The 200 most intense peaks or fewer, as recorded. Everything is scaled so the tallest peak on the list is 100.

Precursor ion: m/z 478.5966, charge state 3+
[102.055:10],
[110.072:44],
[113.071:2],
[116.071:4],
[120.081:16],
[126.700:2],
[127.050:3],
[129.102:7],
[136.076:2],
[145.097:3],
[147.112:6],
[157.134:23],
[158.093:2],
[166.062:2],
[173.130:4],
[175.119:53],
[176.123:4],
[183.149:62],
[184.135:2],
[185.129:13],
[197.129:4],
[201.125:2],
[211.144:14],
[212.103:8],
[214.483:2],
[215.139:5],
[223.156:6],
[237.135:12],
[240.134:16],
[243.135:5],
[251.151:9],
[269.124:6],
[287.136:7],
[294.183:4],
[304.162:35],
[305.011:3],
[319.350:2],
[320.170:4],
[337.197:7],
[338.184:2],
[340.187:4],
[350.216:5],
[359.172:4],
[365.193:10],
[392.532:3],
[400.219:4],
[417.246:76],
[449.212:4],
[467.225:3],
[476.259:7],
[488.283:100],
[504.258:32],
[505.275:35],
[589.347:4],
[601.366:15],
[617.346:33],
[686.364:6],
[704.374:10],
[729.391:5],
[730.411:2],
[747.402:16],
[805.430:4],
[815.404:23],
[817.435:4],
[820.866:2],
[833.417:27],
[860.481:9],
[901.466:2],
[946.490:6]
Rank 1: D[-18.0106]GLVHISELALER - 0.80
Precursor neutral mass: 1432.768 Da
Labelled peaks: 102.055 (imm(E)); 110.072 (imm(H)); 127.050 (a2); 157.134 (internal LA-28); 158.093 (y1-17); 173.130 (internal IS-28); 175.119 (y1); 176.123 (y1 isotope); 185.129 (internal LA); 201.125 (internal IS); 215.139 (internal EL-28); 223.156 (internal HI-28); 237.135 (internal VH); 240.134 (a3); 243.135 (internal EL); 251.151 (internal HI); 287.136 (y2-17); 304.162 (y2); 320.170 (internal HIS-18); 338.184 (internal HIS); 350.216 (internal LVH); 400.219 (y3-17); 417.246 (y3); 467.225 (internal HISE); 476.259 (a5); 488.283 (y4); 504.258 (b5); 589.347 (a6); 601.366 (y5); 617.346 (b6); 686.364 (b7-18); 704.374 (b7); 730.411 (y6); 815.404 (b8-18); 817.435 (y7); 833.417 (b8)

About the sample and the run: Sample species: Bacillus subtilis subsp. subtilis str. 168. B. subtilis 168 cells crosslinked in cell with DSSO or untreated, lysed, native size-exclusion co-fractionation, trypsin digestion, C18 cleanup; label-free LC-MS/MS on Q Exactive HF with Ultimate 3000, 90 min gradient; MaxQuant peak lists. Enzyme used for proteolysis: trypsin.